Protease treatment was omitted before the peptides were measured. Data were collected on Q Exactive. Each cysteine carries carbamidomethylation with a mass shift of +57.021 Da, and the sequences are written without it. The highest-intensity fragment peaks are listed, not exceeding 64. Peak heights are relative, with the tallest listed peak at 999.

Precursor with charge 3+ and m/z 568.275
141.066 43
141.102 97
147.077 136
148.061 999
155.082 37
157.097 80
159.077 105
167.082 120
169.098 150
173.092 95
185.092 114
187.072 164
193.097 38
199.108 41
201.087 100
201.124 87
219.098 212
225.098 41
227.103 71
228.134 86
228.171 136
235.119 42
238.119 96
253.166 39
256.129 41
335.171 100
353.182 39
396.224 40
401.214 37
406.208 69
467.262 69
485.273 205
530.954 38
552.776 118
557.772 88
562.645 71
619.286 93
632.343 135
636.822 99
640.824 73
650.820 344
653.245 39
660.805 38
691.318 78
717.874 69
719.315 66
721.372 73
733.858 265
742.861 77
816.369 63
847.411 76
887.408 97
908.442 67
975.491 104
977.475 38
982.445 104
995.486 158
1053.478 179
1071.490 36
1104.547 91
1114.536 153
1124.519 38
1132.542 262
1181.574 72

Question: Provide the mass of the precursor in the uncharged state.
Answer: 1701.803 Da, found by subtracting 1.00728 from the m/z and multiplying the difference by 3.

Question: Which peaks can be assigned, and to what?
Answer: 148.061 -> y1 +E; 219.098 -> y2 +A; 187.072 -> b2 +GE; 485.273 -> b5 +VKA; 632.343 -> b6 +F; 995.486 -> b9 +FES; 1132.542 -> b10 +H; 650.820 -> b12 2+ +PA; 742.861 -> b14 2+ +PS; 201.087 -> y2-H2O; 396.224 -> b4-H2O; 199.108 -> b4-NH3 2+; 467.262 -> b5-H2O; 977.475 -> b9-H2O; 1114.536 -> b10-H2O; 557.772 -> b10-H2O 2+; 733.858 -> b14-H2O 2+; 159.077 -> a2; 1104.547 -> a10; 141.102 -> int. PA-CO; 157.097 -> int. PS-CO; 167.082 -> int. PS-H2O; 169.098 -> int. PA; 185.092 -> int. PS; 225.098 -> int. SH; 228.171 -> int. VK; 235.119 -> int. HP; 238.119 -> int. APS-H2O; 256.129 -> int. APS; 353.182 -> int. PAPS

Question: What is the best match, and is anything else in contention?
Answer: GEVKAFFESHPAPSAE
Match confidence: 99%

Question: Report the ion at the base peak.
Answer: That's y1 at m/z 148.061, in other words the last residue (E), charge 1+.

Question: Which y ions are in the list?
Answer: y1 and y2.

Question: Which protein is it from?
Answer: Puromycin-sensitive aminopeptidase (Npepps, Q11011, Mus musculus), residues 867 to 882.